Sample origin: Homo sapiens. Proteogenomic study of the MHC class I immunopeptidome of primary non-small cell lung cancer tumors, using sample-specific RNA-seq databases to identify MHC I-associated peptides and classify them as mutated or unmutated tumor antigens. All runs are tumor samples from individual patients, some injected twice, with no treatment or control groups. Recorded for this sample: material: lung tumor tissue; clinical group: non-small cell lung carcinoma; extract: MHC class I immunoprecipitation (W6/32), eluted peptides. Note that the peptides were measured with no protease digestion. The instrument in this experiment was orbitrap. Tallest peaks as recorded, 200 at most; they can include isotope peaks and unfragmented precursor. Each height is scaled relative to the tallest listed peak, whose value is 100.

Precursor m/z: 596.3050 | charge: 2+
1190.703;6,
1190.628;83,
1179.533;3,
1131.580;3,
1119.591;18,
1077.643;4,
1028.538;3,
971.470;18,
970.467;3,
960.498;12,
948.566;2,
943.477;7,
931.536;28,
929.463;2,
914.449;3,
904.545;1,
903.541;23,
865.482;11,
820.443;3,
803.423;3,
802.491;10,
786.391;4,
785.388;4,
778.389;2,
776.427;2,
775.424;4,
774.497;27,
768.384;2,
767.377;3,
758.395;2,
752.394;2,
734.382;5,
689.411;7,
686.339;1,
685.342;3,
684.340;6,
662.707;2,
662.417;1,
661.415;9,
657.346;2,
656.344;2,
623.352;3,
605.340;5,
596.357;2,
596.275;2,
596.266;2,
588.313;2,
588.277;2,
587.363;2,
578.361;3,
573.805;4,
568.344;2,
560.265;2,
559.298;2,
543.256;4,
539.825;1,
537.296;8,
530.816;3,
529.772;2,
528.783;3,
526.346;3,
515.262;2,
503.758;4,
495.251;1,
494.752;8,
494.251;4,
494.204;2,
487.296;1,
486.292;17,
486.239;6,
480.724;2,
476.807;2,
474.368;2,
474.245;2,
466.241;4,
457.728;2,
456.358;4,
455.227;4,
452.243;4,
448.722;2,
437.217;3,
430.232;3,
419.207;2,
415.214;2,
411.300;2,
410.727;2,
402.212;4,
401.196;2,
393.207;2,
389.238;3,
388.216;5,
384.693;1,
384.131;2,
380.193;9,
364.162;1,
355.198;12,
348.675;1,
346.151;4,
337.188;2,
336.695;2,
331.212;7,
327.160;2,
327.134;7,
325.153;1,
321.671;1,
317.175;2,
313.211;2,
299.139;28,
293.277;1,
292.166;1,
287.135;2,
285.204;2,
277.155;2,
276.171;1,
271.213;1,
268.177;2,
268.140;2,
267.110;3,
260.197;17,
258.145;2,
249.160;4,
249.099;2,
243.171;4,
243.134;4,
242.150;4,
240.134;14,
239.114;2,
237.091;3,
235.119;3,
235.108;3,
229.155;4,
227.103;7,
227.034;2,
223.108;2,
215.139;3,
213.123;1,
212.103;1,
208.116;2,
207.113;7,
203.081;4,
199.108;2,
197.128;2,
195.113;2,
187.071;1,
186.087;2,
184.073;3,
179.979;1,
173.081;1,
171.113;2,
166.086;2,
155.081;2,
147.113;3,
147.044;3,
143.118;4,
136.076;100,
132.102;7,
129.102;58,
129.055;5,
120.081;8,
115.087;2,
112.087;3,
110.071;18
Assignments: y1 +L 132.102 | y2 +K 260.197 | y3 +E 389.238 | y4 +P 486.292 | y5 +H 623.352 | y6 +E 752.394 | y7 +L 865.482 | y8 +Y 1028.538 | b2 +YY 327.134 | y2-NH3 243.171 | y5-H2O 605.340 | y6-H2O 734.382 | a2 299.139 | internal PEK-H2O 337.188 | internal EHP-H2O 346.151 | internal PEK 355.198 | internal EHP 364.162 | internal LEH 380.193 | internal YLEH 543.256 | imm(H) 110.071 | imm(Y) 136.076 | y4 M+1 487.296
Candidates:
1) YYLEHPEKL, 99%
Chemical formula: C57H82N12O16 | Precursor error: -1.4 ppm | Explained intensity: 29% | Cleavages seen: 8 of 8 | Protein match: Hyaluronan and proteoglycan link protein 3 (HAPLN3, Q96S86) | Species: Homo sapiens | Precursor neutral mass: 1190.595 Da